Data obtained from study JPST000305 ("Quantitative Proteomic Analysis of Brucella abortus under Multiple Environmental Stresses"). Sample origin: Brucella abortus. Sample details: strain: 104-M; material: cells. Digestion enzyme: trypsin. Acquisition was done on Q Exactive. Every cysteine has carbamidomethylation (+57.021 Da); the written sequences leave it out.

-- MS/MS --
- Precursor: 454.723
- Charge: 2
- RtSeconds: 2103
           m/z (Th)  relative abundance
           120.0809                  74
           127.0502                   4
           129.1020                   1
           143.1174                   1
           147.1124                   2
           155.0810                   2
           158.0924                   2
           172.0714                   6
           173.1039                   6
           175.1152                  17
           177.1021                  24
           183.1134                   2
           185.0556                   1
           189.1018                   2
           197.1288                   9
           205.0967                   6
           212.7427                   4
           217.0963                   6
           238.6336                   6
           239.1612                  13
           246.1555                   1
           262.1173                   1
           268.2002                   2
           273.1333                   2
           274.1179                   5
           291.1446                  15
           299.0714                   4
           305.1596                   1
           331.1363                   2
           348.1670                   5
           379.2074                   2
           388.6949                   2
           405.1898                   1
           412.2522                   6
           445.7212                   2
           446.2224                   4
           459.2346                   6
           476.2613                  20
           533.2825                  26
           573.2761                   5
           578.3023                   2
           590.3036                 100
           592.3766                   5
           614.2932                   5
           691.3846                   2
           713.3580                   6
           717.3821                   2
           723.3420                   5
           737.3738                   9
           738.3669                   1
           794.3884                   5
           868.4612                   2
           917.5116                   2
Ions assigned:
mz,ion
590.3036,y6
120.0809,immonium F
533.2825,y5
177.1021,int. GF-CO
476.2613,y4
737.3738,y7
172.0714,b3
459.2346,y4-NH3
205.0967,int. GF
794.3884,y8
573.2761,y6-NH3
379.2074,y3
445.7212,precursor-H2O++
158.0924,y1-NH3
155.0810,int. GP
262.1173,int. GGF
305.1596,y2-NH3
Suggested sequence: GGGFGGPGFR - 99%
Modified residues: none | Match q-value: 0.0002 | From protein: Flagellar biosynthesis protein FlgM (BruAb1_1479, Q57C27) | Species: Brucella abortus | Observed mass: 907.431 Da